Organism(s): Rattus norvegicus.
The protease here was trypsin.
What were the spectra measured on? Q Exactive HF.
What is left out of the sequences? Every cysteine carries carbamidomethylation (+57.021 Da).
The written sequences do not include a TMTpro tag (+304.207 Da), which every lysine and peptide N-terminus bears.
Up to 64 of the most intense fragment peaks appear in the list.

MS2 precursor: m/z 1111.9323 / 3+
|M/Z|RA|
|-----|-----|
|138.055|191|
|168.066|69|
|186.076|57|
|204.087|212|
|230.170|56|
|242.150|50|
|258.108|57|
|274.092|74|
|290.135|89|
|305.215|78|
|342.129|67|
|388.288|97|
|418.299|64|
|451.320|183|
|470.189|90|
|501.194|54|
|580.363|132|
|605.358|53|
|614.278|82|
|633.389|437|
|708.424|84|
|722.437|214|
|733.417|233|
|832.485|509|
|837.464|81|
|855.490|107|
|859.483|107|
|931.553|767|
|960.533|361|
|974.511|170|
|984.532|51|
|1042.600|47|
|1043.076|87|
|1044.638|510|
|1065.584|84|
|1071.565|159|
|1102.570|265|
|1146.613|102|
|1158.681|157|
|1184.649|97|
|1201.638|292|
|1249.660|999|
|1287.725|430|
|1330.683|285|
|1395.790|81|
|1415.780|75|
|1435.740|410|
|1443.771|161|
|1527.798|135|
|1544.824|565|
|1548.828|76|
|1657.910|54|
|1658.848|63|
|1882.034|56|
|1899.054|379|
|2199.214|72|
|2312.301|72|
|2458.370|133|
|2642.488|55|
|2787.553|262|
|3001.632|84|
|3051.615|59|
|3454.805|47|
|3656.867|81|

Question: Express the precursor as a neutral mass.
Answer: Evaluating 3 × (m/z − 1.00728) gives 3332.775 Da.

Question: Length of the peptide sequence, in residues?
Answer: Residues: 25.

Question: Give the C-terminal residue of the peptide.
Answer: Serine, written S.

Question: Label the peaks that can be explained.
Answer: {"290.135": "y3", "722.437": "y4", "837.464": "y5", "1065.584": "y7", "1249.660": "y9", "1435.740": "y10", "1548.828": "y11", "605.358": "b4", "733.417": "b5", "832.485": "b6", "931.553": "b7", "1044.638": "b8", "1158.681": "b9", "1287.725": "b10", "1415.780": "b11", "1544.824": "b12", "1657.910": "b13", "1899.054": "b15", "1527.798": "b12-NH3", "1882.034": "b15-NH3", "242.150": "int. LQ", "258.108": "int. EQ", "501.194": "int. NEQE", "960.533": "int. PSDLDK", "305.215": "tag ion"}

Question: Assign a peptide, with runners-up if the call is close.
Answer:
#1 TAGAQVVLNEQELQLWPSDLDKPSS - 0.99